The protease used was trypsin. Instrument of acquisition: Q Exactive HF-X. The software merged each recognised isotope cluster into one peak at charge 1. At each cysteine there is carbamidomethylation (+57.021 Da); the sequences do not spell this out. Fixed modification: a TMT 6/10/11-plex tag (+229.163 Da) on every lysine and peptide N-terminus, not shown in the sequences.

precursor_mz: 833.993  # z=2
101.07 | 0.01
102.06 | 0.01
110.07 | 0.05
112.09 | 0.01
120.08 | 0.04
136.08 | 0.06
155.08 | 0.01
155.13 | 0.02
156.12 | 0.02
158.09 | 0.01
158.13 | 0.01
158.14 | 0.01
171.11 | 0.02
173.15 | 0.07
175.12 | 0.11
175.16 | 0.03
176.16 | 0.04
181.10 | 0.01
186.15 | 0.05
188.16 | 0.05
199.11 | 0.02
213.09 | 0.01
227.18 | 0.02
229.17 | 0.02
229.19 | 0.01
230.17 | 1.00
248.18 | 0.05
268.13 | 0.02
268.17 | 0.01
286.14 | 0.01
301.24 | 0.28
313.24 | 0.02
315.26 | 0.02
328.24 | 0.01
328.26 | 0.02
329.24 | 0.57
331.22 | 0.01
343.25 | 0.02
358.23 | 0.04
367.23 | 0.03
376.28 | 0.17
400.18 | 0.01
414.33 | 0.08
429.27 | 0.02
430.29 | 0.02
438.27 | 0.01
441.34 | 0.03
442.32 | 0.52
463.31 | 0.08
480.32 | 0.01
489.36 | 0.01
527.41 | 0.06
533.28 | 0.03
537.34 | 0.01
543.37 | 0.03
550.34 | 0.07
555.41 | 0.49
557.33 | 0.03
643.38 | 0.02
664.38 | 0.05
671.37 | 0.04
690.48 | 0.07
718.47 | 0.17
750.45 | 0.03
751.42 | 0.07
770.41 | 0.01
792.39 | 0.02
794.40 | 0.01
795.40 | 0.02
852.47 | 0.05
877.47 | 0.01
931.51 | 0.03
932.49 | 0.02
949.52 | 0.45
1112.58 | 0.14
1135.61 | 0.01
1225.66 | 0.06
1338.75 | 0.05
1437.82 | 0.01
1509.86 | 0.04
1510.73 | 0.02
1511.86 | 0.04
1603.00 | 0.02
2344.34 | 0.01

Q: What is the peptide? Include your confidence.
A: VILYPTSNSSK (confident, 99%)

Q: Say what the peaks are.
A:
376.28 y1
463.31 y2
550.34 y3
664.38 y4
751.42 y5
852.47 y6
949.52 y7
1112.58 y8
1225.66 y9
1338.75 y10
329.24 b1
442.32 b2
555.41 b3
718.47 b4
931.51 y7-18
932.49 y7-17
301.24 a1
414.33 a2
527.41 a3
690.48 a4
171.11 int(PT-28)
181.10 int(PT-18)
199.11 int(PT)
227.18 int(IL)
400.18 int(PTSN)
136.08 Y immonium
230.17 cleaved tag

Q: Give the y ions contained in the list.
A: y1, y2, y3, y4, y5, y6, y7, y8, y9 and y10.

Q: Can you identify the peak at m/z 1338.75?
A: The ion at m/z 1338.75 is y10, corresponding to the last 10 residues (ILYPTSNSSK), charge 1+.

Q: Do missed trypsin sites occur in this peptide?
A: No missed cleavages.

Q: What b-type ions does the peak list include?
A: b1, b2, b3 and b4.